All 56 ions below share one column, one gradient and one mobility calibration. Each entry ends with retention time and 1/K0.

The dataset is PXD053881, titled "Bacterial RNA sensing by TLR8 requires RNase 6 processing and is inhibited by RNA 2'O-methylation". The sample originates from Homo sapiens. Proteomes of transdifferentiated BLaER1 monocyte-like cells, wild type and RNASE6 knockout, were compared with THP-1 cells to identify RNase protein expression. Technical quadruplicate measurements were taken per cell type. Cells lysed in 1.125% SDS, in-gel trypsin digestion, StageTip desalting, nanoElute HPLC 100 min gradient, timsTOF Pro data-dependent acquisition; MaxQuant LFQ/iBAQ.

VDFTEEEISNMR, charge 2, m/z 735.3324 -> 1/K0 0.985, RT 55.5 min
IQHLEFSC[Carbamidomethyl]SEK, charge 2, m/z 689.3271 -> 1/K0 0.981, RT 22.4 min
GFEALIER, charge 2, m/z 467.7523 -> 1/K0 0.812, RT 52.7 min
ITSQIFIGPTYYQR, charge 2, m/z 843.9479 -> 1/K0 1.065, RT 66.0 min
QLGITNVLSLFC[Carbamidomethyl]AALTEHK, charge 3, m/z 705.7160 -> 1/K0 0.950, RT 94.5 min
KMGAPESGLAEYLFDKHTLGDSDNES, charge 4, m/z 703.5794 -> 1/K0 0.922, RT 70.9 min
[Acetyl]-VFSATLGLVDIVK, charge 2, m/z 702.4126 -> 1/K0 1.032, RT 93.8 min
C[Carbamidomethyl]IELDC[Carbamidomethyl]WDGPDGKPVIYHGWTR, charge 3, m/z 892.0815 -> 1/K0 0.971, RT 71.0 min
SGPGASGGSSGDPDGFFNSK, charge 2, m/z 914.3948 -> 1/K0 1.052, RT 39.5 min
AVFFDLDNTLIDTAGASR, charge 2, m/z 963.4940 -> 1/K0 1.149, RT 86.1 min
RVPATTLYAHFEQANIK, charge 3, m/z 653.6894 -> 1/K0 0.945, RT 46.9 min
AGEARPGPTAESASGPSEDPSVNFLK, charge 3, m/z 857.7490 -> 1/K0 0.962, RT 49.1 min
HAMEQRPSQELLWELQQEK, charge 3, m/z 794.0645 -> 1/K0 0.918, RT 56.3 min
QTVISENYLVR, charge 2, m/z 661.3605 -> 1/K0 0.960, RT 48.9 min
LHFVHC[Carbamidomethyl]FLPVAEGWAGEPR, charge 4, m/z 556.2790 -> 1/K0 0.868, RT 72.3 min
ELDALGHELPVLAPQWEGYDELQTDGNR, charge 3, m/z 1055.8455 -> 1/K0 1.026, RT 85.2 min
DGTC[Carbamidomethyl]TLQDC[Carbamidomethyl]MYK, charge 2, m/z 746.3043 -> 1/K0 0.994, RT 35.2 min
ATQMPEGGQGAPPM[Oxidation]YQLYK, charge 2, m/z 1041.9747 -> 1/K0 1.168, RT 46.8 min
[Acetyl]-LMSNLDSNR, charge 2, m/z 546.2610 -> 1/K0 0.853, RT 40.7 min
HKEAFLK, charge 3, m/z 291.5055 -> 1/K0 0.638, RT 4.6 min
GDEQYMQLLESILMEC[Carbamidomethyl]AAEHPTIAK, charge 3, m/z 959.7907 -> 1/K0 1.120, RT 92.1 min
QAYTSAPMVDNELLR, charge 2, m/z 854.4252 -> 1/K0 1.055, RT 61.6 min
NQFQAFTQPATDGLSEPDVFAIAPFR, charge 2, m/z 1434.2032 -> 1/K0 1.372, RT 89.7 min
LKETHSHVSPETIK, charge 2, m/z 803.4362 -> 1/K0 1.042, RT 7.0 min
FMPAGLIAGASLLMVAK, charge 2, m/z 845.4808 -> 1/K0 1.119, RT 91.1 min
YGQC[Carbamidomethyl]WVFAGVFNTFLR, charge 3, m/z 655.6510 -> 1/K0 0.908, RT 93.9 min
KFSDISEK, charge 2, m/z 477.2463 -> 1/K0 0.799, RT 9.6 min
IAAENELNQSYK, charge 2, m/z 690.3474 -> 1/K0 0.964, RT 26.4 min
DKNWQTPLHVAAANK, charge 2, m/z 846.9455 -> 1/K0 1.044, RT 31.0 min
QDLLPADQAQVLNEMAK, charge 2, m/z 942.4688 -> 1/K0 1.131, RT 73.5 min
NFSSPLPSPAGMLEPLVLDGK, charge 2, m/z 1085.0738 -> 1/K0 1.201, RT 89.5 min
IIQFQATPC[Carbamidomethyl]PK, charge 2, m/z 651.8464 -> 1/K0 0.928, RT 40.1 min
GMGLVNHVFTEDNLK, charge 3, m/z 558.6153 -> 1/K0 0.801, RT 57.4 min
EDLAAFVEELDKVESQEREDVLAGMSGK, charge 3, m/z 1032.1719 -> 1/K0 1.094, RT 89.7 min
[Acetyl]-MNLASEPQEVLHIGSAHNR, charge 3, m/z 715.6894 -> 1/K0 0.955, RT 65.5 min
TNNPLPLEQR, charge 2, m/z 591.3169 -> 1/K0 0.892, RT 30.0 min
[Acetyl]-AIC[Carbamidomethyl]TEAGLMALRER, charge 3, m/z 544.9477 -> 1/K0 0.832, RT 87.3 min
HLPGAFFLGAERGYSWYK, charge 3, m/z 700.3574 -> 1/K0 0.934, RT 65.1 min
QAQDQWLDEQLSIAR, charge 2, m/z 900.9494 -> 1/K0 1.078, RT 70.8 min
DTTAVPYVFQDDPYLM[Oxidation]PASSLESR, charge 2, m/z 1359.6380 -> 1/K0 1.357, RT 85.0 min
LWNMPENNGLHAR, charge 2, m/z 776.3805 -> 1/K0 1.024, RT 41.4 min
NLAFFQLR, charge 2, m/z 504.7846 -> 1/K0 0.836, RT 71.7 min
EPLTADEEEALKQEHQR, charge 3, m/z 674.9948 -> 1/K0 0.917, RT 28.4 min
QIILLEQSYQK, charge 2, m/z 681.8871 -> 1/K0 0.966, RT 54.3 min
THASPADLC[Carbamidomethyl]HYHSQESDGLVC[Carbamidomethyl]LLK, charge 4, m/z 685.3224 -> 1/K0 0.923, RT 55.7 min
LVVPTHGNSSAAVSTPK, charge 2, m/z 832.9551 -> 1/K0 1.109, RT 24.2 min
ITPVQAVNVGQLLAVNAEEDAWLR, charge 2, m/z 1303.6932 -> 1/K0 1.390, RT 92.0 min
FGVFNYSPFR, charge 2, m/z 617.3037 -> 1/K0 0.890, RT 77.4 min
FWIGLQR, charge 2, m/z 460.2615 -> 1/K0 0.794, RT 62.8 min
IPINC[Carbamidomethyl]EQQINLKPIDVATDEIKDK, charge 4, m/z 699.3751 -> 1/K0 0.947, RT 68.6 min
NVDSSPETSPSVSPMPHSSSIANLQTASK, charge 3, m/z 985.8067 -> 1/K0 1.029, RT 49.8 min
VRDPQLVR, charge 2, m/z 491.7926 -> 1/K0 0.847, RT 9.5 min
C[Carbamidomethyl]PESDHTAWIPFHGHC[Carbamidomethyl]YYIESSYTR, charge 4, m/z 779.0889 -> 1/K0 0.948, RT 60.7 min
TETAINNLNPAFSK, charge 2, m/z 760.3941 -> 1/K0 1.010, RT 47.3 min
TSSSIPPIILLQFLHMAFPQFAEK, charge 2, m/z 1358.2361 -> 1/K0 1.526, RT 95.2 min
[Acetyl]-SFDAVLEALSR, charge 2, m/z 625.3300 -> 1/K0 0.974, RT 36.5 min